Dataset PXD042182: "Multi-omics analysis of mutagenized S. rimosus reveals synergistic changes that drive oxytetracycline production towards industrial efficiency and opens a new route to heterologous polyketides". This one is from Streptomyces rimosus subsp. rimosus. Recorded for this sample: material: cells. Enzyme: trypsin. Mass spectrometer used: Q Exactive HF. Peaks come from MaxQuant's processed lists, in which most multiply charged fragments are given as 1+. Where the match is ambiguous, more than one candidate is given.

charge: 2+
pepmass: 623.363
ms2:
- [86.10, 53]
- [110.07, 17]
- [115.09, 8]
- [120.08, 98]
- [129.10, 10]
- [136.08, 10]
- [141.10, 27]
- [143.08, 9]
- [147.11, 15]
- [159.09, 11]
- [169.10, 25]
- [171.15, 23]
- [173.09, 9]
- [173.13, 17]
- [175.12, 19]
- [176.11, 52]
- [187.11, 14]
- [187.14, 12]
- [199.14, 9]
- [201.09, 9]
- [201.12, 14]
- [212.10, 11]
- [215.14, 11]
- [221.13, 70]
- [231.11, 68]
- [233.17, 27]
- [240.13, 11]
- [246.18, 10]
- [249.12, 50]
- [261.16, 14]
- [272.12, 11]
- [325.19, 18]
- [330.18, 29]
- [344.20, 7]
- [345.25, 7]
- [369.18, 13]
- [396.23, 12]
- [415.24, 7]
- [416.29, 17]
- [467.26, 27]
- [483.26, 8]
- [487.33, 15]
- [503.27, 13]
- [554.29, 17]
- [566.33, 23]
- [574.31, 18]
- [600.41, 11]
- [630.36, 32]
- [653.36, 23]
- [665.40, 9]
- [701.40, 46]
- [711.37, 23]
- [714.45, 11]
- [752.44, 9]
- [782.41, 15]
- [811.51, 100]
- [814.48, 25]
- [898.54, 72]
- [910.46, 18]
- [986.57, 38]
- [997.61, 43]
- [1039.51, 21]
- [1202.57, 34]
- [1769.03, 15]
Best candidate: FTVSPNLAAVVK, 0.99
Chemical formula: C58H96N14O16
Theoretical neutral mass: 1244.7129 Da
Intensity explained: 58%
Bonds covered: 10 of 11
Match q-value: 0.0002
Neutral mass: 1244.711 Da
Order not fixed by the main ion series: F1-T2
Peak labels:
  86.10 imm L/I
  115.09 internal AA-CO
  120.08 imm F
  129.10 y1-H2O+
  143.08 internal AA
  147.11 y1+
  169.10 internal VS-H2O
  171.15 internal VV-CO
  173.13 internal TV-CO
  187.11 internal VS
  199.14 internal VV
  201.12 internal TV
  212.10 internal PN
  221.13 a2+
  231.11 b2-H2O+
  246.18 y2+
  249.12 b2+
  325.19 internal PNL
  330.18 b3-H2O+
  345.25 y3+
  396.23 internal PNLA
  416.29 y4+
  467.26 internal PNLAA
  487.33 y5+
  566.33 internal PNLAAV
  600.41 y6+
  714.45 y7+
  811.51 y8+
  898.54 y9+
  997.61 y10+